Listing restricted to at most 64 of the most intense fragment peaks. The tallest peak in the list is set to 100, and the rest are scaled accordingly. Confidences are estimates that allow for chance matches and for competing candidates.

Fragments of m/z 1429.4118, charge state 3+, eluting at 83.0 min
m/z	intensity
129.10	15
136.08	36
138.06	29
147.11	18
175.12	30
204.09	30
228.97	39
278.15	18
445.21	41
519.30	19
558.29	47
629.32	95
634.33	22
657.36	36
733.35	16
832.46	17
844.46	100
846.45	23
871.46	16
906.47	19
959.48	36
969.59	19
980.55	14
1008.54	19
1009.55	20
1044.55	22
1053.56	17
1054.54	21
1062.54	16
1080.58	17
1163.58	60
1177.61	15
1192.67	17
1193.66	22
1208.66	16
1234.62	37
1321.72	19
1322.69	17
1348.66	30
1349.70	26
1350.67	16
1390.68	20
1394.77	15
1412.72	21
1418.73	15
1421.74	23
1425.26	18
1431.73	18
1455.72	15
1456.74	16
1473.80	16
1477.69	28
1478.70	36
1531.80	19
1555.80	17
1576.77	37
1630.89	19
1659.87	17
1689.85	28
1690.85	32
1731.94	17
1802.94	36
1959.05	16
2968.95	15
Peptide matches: {"APQVGGKEQLAIEAYANALESLVMILVENAGFDPIDQLMK": "90%"}
Chemical formula: C191H309N47O60S2; Calculated monoisotopic mass: 4285.2014 Da; Error: +2.8 ppm
Matched peaks: 844.46: y7; 1163.58: y10; 1234.62: y11; 1576.77: y14; 1478.70: y13 iso1; 959.48: y8; 1802.94: y16; 136.08: Y immonium; 1690.85: y15 iso1; 1348.66: y12; 1477.69: y13; 1689.85: y15; 1193.66: b12 iso1; 634.33: y5; 1009.55: b10 iso1; 1321.72: b13; 1008.54: b10; 519.30: y4; 906.47: b18(2+); 278.15: y2; 147.11: y1; 1555.80: b15; 1192.67: b12; 129.10: y1-H2O

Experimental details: Sample conditions: organism: Metallosphaera javensis; material: whole cells; treatment: none (host monoculture). Digestion protease: trypsin. The peptide ions were fragmented by HCD; the mass spectrometer was Orbitrap Exploris 480.